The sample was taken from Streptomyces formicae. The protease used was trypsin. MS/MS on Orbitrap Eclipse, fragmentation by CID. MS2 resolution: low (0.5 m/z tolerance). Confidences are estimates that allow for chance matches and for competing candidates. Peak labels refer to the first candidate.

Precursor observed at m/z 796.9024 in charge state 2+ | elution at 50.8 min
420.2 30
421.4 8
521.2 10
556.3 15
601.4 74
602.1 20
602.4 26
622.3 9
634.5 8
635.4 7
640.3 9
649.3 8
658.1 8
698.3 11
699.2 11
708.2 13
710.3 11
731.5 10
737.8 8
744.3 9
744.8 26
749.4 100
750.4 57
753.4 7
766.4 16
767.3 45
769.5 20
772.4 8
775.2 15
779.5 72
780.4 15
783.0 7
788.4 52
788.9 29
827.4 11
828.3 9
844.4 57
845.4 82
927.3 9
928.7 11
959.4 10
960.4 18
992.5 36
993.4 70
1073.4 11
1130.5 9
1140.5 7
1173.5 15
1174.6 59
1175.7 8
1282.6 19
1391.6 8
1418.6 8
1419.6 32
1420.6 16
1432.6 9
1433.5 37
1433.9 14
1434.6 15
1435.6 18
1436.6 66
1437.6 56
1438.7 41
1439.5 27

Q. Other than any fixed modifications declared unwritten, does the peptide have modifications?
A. Yes, the peptide bears a TMTpro tag on the N-terminus.

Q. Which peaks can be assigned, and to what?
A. y_5 (601.4) | y_7 +QD (844.4) | y_8 +D (959.4) | y_10 +TI (1173.5) | b_1 +(tmtpro)-D (420.2) | b_2 +T (521.2) | b_3 +I (634.5) | b_4 +D (749.4) | b_6 +QD (992.5) | b_10 (1418.6) | y_6-H2O (698.3) | y_7-NH3 (827.4) | b_4-H2O (731.5) | precursor-H2O^2+ (788.4) | b_1 isotope (421.4) | b_4 isotope (750.4)

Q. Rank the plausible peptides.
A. (tmtpro)-DTIDQDFAAHR 99%

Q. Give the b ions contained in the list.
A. b1, b2, b3, b4, b6 and b10.

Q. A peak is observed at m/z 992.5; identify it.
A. The annotation at m/z 992.5 is b_6, which stands for the first 6 residues (DTIDQD), charge 1+.

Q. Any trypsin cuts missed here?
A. None.